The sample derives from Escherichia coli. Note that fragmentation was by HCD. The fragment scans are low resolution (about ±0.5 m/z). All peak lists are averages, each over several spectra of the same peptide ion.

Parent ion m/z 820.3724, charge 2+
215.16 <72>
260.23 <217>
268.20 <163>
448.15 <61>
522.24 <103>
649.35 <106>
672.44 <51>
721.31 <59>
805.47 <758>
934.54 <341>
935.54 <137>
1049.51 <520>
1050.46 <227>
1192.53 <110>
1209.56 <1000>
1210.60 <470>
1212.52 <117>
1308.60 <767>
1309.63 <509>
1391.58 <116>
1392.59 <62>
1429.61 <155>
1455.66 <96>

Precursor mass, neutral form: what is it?
1638.730 Da, which is the difference m/z − 1.00728 multiplied by 2.

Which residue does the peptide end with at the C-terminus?
That is lysine (K).

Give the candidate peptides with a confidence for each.
AIM(ox)VC(cam)DEPSTMELK
Conf.: confident

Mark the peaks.
260.23: y2
805.47: y7
934.54: y8
1049.51: y9
1209.56: y10
1308.60: y11
1455.66: y12
1192.53: y10-NH3
935.54: y8 isotope
1050.46: y9 isotope
1210.60: y10 isotope
1309.63: y11 isotope

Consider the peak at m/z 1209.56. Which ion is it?
m/z 1209.56 is assigned as y10, that is, the last 10 residues (CDEPSTMELK), charge 1+.

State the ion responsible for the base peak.
That peak, m/z 1209.56, is y10: the last 10 residues (CDEPSTMELK), charge 1+.

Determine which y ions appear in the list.
y2, y7, y8, y9, y10, y11 and y12.

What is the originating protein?
Glucosamine-6-phosphate deaminase (nagB, P0A759), residues 235 to 248.